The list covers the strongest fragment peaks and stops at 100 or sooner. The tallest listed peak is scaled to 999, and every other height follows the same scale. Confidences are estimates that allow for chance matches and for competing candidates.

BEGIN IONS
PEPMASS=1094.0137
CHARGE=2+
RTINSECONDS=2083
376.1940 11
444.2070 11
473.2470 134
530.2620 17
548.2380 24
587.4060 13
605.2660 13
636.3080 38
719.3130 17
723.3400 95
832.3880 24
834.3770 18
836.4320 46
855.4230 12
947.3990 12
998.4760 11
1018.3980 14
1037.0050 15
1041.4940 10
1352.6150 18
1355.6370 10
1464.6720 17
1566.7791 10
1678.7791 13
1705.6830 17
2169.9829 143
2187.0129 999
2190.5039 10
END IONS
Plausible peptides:
1. MSSEINGINQNYISYPSNR | 0.90
PTMs: none | Molecular formula: C92H143N27O33S | Precursor mass error: +3.0 ppm | Intensity explained: 80% | Bond coverage: 8 of 18 | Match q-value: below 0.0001 | Measured neutral mass: 2186.013 Da | Residues the ladder does not order: M1-I5, N6-G7, N9-Y12, S17-R19
Matched peaks: y3 at 376.1940 | y4 at 473.2470 | y5 at 636.3080 | y6 at 723.3400 | y7 at 836.4320 | y11 at 1355.6370 | b5 at 548.2380 | b7 at 719.3130 | b8 at 832.3880 | b13 at 1464.6720 | parent at 2187.0129 | internal-SEIN at 444.2070

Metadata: The sample material stems from Flavobacterium johnsoniae. The digestion used trypsin. Mass spectrometer used: timsTOF Pro.